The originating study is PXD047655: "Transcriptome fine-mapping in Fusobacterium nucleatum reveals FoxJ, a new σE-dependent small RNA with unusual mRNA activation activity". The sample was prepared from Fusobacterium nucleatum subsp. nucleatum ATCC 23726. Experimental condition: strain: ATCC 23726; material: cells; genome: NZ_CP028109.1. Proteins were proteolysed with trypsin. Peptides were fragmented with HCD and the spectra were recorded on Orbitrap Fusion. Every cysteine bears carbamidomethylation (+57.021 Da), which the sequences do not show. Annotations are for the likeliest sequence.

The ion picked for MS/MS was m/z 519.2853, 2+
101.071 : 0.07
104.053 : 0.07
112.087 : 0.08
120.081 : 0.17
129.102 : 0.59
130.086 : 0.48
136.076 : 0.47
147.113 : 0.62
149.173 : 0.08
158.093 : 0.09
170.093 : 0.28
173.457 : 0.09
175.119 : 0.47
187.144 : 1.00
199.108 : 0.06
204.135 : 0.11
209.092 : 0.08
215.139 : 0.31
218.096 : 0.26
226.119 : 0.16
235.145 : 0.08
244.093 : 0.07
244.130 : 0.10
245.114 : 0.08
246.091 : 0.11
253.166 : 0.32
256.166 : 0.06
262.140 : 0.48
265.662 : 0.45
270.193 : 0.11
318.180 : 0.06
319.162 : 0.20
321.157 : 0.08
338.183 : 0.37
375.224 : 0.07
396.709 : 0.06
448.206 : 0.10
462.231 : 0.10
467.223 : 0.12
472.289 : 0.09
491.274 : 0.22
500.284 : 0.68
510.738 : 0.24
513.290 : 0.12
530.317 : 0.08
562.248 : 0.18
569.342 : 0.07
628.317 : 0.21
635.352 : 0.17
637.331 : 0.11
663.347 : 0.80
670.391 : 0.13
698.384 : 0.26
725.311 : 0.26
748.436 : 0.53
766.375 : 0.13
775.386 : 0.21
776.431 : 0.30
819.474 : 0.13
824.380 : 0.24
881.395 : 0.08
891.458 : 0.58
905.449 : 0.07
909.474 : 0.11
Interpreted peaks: y1 +K at 147.113, y2 +D at 262.140, y3 +I at 375.224, b2 +IR at 270.193, b4 +TE at 500.284, b5 +Y at 663.347, b6 +I at 776.431, b7 +D at 891.458, y1-H2O at 129.102, y1-NH3 at 130.086, y2-H2O at 244.130, y2-NH3 at 245.114, b2-NH3 at 253.166, a4 at 472.289, a5 at 635.352, a6 at 748.436, imm R-NH3 at 112.087, imm Y at 136.076
Putative peptide: IRTEYIDK
Confidence in the match: 0.50
Other candidates: IRTEYLDK, 0.50
Measured neutral mass: 1036.556 Da
Looks chimeric with: IREGLEYR (2+), giving y1 at 175.119, y2 at 338.183, y3 at 467.223, b5 at 569.342, y5 at 637.331, b6 at 698.384, y6 at 766.375